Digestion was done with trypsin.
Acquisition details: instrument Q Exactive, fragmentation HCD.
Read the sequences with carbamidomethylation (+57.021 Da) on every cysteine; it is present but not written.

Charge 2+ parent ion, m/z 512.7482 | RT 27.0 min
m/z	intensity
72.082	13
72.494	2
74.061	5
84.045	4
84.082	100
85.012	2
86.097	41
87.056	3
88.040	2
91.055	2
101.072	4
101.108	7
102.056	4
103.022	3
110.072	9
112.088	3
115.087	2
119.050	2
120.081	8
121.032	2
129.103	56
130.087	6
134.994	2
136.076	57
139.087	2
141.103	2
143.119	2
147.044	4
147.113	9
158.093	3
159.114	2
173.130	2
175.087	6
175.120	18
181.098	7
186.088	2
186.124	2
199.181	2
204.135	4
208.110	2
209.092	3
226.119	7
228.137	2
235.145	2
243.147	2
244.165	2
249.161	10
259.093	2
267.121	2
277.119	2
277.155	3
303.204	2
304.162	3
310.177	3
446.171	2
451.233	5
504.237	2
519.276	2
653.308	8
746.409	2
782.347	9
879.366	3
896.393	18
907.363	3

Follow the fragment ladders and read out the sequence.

The precursor at m/z 512.7482, charge 2+, has a neutral mass of 1023.482 Da.

y series from the C-terminal end, starting value H2O + H+ (19.018):
y1 175.120: +156.102 = R
y2 304.162: +129.042 = E
y3 451.233: +147.071 = F
y? 653.308: +202.075 = a gap that fits A + M, or D + S (order open)
y? 782.347: +129.039 = E
y? 896.393: +114.046 = N
Intact peptide (MH+) less the final y ion: 128.10 = K

Together the steps give KNE[202.075]FER, with each open stretch written as its mass.

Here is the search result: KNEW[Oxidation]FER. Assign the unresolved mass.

202.075 = W[Oxidation] (calculated 202.074)
The whole peptide comes to 1023.477 Da, against 1023.482 measured.

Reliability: 90%
Labelled peaks: 84.045: Imm-E-H2O, 84.082: Imm-K-NH3, 87.056: Imm-N, 101.108: a1+, 102.056: Imm-E, 112.088: Imm-R-NH3, 120.081: Imm-F, 158.093: y1-NH3+, 175.120: y1+, 226.119: b2-NH3+, 243.147: b2+, 304.162: y2+, 451.233: y3+, 504.237: precursor-NH3++, 653.308: y4+, 782.347: y5+, 879.366: y6-NH3+, 896.393: y6+